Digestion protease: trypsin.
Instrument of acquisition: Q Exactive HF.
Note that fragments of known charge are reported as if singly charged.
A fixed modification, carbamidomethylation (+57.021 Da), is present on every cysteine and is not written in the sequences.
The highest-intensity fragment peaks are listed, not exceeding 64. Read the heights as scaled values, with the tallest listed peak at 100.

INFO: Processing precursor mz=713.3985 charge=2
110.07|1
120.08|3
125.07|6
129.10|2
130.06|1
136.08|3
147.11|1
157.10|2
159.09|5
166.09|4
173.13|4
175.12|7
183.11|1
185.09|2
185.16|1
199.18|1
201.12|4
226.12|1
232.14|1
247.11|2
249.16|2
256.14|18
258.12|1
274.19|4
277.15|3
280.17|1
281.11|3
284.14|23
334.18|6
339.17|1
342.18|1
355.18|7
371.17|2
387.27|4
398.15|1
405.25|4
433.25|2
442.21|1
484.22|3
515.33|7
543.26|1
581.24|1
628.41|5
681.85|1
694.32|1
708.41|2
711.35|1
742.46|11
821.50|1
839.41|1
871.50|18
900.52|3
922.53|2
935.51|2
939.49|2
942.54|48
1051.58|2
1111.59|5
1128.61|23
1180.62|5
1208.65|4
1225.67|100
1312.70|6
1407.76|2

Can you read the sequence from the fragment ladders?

The precursor at m/z 713.3985 with charge 2+ has a neutral mass of 1424.782 Da.

y ladder, read from the C-terminal end, beginning with water plus a proton (19.018):
y1 175.12: +156.10 = R
y2 274.19: +99.07 = V
y3 387.27: +113.08 = L/I
y4 515.33: +128.06 = Q
y5 628.41: +113.08 = L/I
y6 742.46: +114.05 = N
y7 871.50: +129.04 = E
y8 942.54: +71.04 = A
y9 1128.61: +186.07 = W
y10 1225.67: +97.06 = P
y11 1312.70: +87.03 = S
What remains between the final y ion and the whole peptide (MH+)? 113.09 = L/I

The peptide LSPWAENLQIVR is the match, with a theoretical mass of 1424.778 Da. The mass differences alone cannot distinguish L from I.

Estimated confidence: 0.99
Fragment ions:
- 175.12: y1
- 274.19: y2
- 387.27: y3
- 515.33: y4
- 628.41: y5
- 742.46: y6
- 871.50: y7
- 942.54: y8
- 1128.61: y9
- 1225.67: y10
- 1312.70: y11
- 201.12: b2
- 1111.59: y9-NH3
- 1208.65: y10-NH3
- 183.11: b2-H2O
- 280.17: b3-H2O
- 173.13: a2
- 157.10: int SP-CO
- 185.09: int SP
- 256.14: int PW-CO
- 258.12: int WA
- 284.14: int PW
- 355.18: int PWA
- 371.17: int SPW
- 442.21: int SPWA
- 484.22: int PWAE
- 711.35: int PWAENL
- 159.09: imm. W